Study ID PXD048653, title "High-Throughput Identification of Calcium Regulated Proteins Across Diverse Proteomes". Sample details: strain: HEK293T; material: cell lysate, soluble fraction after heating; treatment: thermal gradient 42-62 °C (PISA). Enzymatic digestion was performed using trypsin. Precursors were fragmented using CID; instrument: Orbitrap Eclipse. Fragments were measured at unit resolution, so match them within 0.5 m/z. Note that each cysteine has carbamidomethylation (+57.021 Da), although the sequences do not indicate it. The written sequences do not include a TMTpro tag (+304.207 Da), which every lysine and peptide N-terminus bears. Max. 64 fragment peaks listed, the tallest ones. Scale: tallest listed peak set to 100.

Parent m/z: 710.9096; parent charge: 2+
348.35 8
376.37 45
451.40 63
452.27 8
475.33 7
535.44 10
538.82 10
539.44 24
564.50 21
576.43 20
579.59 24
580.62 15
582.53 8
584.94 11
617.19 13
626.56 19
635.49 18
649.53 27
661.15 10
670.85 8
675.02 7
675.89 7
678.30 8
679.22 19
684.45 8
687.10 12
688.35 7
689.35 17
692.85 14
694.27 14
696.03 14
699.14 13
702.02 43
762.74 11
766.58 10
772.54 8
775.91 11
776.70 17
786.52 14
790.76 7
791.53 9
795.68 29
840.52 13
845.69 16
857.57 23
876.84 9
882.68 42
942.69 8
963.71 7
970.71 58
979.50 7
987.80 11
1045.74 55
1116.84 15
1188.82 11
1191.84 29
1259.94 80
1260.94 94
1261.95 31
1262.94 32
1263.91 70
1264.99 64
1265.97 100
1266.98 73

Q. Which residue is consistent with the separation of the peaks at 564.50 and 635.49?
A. The residue mass of alanine (A) is 71.04, which matches the gap of 70.99.

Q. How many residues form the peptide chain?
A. 7 residues in total.

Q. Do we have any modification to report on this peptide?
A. No, there is none to report.

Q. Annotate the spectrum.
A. {"451.40": "y1 +K", "564.50": "y2 +L", "635.49": "y3 +A", "795.68": "y4 +C", "882.68": "y5 +S", "1045.74": "y6 +Y", "376.37": "b1 +A", "539.44": "b2 +Y", "626.56": "b3 +S", "786.52": "b4 +C", "857.57": "b5 +A", "970.71": "b6 +L", "348.35": "a1", "942.69": "a6", "702.02": "parent-H2O++", "452.27": "y1 isotope"}

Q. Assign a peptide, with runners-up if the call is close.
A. AYSCALK, confident, 99%

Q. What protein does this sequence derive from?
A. WD repeat and HMG-box DNA-binding protein 1 (WDHD1, O75717), residues 57 to 63.

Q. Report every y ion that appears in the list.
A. y1, y2, y3, y4, y5 and y6.

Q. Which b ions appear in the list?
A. b1, b2, b3, b4, b5 and b6.

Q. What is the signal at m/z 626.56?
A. That's b3 at m/z 626.56, in other words the first 3 residues (AYS), charge 1+.